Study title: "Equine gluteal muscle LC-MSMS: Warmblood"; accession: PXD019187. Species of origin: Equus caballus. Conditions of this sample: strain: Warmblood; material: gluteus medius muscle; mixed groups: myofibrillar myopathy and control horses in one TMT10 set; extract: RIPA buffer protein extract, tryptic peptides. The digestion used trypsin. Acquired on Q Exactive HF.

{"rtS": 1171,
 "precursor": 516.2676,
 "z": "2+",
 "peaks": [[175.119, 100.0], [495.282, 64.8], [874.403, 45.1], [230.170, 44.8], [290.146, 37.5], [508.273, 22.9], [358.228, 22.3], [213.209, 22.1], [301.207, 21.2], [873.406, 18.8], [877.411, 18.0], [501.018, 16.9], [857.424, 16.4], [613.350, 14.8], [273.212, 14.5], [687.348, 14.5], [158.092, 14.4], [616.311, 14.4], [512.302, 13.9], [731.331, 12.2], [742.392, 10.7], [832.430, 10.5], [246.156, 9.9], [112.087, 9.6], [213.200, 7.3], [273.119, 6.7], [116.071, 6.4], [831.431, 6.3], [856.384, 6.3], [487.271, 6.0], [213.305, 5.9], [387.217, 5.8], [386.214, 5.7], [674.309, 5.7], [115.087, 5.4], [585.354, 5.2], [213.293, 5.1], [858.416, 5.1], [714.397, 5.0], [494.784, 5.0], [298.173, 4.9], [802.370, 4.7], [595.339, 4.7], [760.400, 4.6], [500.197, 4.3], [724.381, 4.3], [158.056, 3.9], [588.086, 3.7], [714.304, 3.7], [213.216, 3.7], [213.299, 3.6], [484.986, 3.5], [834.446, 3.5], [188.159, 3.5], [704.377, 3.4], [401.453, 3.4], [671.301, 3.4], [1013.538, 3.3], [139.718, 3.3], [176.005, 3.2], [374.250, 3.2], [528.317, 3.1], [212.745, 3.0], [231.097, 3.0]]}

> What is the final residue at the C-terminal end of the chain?
Arginine, R.

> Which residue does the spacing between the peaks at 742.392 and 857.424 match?
The interval measures 115.032 and matches aspartate (D), residue mass 115.027.

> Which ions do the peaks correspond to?
y1 +R at 175.12, y2 +D at 290.15, y6 at 674.31, y7 +G at 731.33, b1 +(tmt)-A at 301.21, b2 +G at 358.23, b4 +PG at 512.30, b5 +T at 613.35, b6 +E at 742.39, b7 +D at 857.42, y1-NH3 at 158.09, y2-NH3 at 273.12, y7-NH3 at 714.30, b5-H2O at 595.34, b6-H2O at 724.38, a1 at 273.21, a5 at 585.35, a6 at 714.40, int PGTED at 500.20, imm(R-NH3) at 112.09, intact tag at 230.17

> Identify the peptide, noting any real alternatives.
(tmt)-AGPGTEDR [confident, 99%]

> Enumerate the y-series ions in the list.
y1, y2, y6 and y7.

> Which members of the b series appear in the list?
b1, b2, b4, b5, b6 and b7.

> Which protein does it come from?
Immunoglobulin-like and fibronectin type III domain-containing protein 1 (A0A3Q2HDI2), residues 1488 to 1495; the same sequence is also encoded elsewhere (other genes: 1).